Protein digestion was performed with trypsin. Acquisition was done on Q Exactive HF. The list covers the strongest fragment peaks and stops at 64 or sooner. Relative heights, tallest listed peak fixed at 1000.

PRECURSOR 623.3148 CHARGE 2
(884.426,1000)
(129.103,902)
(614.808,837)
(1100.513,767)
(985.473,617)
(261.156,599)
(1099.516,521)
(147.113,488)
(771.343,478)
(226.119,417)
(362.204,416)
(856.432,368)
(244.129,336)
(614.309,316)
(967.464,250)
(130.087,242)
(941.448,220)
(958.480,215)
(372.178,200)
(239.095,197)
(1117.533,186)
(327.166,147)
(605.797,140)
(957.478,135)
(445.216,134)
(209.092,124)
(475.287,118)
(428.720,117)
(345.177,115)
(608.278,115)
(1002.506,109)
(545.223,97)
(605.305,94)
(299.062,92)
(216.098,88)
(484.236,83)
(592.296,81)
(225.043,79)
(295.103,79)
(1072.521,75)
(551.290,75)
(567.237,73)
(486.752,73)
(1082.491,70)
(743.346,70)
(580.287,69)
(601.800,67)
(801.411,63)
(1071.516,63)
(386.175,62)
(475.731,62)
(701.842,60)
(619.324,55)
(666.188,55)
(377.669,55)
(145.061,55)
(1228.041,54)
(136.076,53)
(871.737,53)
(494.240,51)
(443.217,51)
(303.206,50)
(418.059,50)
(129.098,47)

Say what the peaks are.
129.103 = y1-18, 130.087 = y1-17, 136.076 = imm(Y), 145.061 = b2, 147.113 = y1, 216.098 = TN internal, 244.129 = y2-17, 261.156 = y2, 345.177 = y3-17, 362.204 = y3, 386.175 = b7(2+), 445.216 = b5, 475.287 = y4, 484.236 = b9-18(2+), 551.290 = y9(2+), 580.287 = a6, 608.278 = b6, 614.309 = precursor-18(2+), 614.808 = precursor-17(2+), 743.346 = a7, 771.343 = b7, 801.411 = y6, 856.432 = a8, 884.426 = b8, 957.478 = a9, 967.464 = b9-18, 985.473 = b9, 1071.516 = a10, 1072.521 = a10 isotope, 1082.491 = b10-17, 1099.516 = b10

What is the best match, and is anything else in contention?
SGGSRYYLTNK - 0.99

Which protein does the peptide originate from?
Phage lysin glycosyl hydrolase family 25 (NAB2_0996, A0AAP1EH18, Lactiplantibacillus plantarum), residues 423 to 433; number of other genes with the same peptide: 2.

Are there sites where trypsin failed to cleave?
Cleavage was missed after R5, for a total of 1.

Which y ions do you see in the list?
y1, y2, y3, y4, y6 and y9.

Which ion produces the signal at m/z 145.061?
Peak at m/z 145.061, assigned b2: the first 2 residues (SG), charge 1+.